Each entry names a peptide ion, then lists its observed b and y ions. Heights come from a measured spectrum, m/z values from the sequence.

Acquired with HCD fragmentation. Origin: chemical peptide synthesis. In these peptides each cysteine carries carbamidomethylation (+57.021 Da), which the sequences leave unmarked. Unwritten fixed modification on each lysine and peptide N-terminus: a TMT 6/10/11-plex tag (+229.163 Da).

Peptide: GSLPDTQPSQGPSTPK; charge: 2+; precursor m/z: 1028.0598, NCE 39
- 287.192	70 <b1>
- 374.224	519 <b2>
- 376.276	190 <y1>
- 473.328	999 <y2>
- 487.308	609 <b3>
- 574.376	100 <y3>
- 699.387	480 <b5>
- 758.461	220 <y5>
- 800.435	160 <b6>
- 815.482	230 <y6>
- 928.494	340 <b7>
- 1030.573	40 <y8>
- 1127.626	260 <y9>
- 1240.637	70 <b10>
- 1297.659	70 <b11>
- 1568.812	40 <y13>

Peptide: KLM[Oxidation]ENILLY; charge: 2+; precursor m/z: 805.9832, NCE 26
- 295.165	30 <y2>
- 488.799	20 <b4²⁺>
- 545.820	70 <b5²⁺>
- 602.362	390 <b6²⁺>
- 658.904	999 <b7²⁺>
- 715.446	959 <b8²⁺>
- 1090.633	10 <b5>
- 1203.717	40 <b6>
- 1316.801	30 <b7>

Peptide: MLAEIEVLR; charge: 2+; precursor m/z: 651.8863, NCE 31
- 175.119	649 <y1>
- 288.203	50 <y2>
- 361.211	280 <b1>
- 387.271	330 <y3>
- 474.295	220 <b2>
- 545.332	180 <b3>
- 629.398	340 <y5>
- 674.374	649 <b4>
- 758.441	110 <y6>
- 787.459	310 <b5>
- 829.478	340 <y7>
- 916.501	999 <b6>
- 942.562	519 <y8>
- 1015.570	609 <b7>
- 1128.654	300 <b8>